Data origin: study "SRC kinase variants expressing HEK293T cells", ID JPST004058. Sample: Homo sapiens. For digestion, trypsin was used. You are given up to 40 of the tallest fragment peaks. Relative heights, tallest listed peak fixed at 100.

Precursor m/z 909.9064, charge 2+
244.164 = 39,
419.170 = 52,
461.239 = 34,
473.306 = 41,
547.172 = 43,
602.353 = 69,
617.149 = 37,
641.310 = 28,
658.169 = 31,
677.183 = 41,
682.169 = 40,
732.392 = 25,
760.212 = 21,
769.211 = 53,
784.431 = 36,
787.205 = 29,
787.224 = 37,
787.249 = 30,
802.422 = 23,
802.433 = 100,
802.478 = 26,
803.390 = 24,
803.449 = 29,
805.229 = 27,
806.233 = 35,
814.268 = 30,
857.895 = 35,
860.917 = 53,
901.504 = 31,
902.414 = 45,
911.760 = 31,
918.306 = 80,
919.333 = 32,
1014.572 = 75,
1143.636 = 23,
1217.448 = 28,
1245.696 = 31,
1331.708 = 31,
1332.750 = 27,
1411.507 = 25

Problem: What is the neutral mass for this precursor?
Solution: 1817.798 Da; that is (m/z − 1.00728) times 2.

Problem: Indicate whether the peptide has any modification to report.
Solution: Yes. To be listed: phosphorylation on Y2.

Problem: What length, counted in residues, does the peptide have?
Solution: It has 15 residues.

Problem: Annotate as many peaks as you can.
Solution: y(2) 244.164, y(4) 473.306, y(5) 602.353, y(7) 802.433, y(8) 901.504, y(9) 1014.572, y(10) 1143.636, y(12) 1331.708, b(6) 805.229, b(7) 918.306, b(10) 1217.448, y(7)-H2O 784.431, b(5)-H2O 658.169, b(6)-H2O 787.224, precursor-H3PO4^2+ 860.917

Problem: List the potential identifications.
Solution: DY[Phospho]ESTEIVAEETKPK - 99%